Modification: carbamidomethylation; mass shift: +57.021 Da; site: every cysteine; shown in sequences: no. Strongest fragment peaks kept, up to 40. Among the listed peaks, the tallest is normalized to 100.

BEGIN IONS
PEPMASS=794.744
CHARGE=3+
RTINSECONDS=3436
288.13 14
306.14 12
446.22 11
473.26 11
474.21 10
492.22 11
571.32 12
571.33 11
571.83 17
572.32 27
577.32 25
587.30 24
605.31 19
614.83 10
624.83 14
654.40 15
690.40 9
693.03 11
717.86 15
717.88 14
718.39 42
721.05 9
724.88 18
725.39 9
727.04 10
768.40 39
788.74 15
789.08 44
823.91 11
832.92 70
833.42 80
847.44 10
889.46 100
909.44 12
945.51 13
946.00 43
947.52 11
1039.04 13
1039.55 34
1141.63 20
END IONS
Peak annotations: 288.13: b3-H2O, 306.14: b3, 473.26: y8^2, 474.21: b4-H2O, 492.22: b4, 571.32: y10^2, 571.83: y10^2 isotope, 577.32: a5, 587.30: b5-H2O, 605.31: b5, 614.83: y11^2, 654.40: y6, 690.40: a6, 693.03: y18^3, 718.39: b6, 724.88: y13^2, 768.40: y14^2, 788.74: prec-H2O^3, 789.08: prec-NH3^3, 823.91: y15-H2O^2, 832.92: y15^2, 833.42: y15^2 isotope, 847.44: b7, 889.46: y16^2, 945.51: y8, 946.00: y17^2, 1039.04: y18^2, 1141.63: y10
Proposed peptides:
* FGTWLLESGYSPVYQHLGVTK (99%)
Modified residues: none
Formula: C113H164N26O31
Theoretical neutral mass: 2381.2056 Da
Matched intensity: 80%
Protein match: 1-deoxy-D-xylulose-5-phosphate synthase (NEF87_004248, A0ABY6HWR4)
Residues: 589-609
Taxon: Candidatus Lokiarchaeum
Precursor neutral mass: 2381.210 Da
Order not fixed by the main ion series: F1-T3, G9-Y10, P12-V13, Y14-Q15, H16-K21

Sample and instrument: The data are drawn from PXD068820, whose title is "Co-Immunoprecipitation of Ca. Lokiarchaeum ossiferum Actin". Sample origin: Candidatus Lokiarchaeum ossiferum. Conditions of this sample: material: formaldehyde-crosslinked cell lysate; treatment: anti-Lokiactin antibody pull-down; extract: immunoprecipitation, on-bead digest. Proteins were subjected to digestion with trypsin. Instrument for these spectra: timsTOF HT.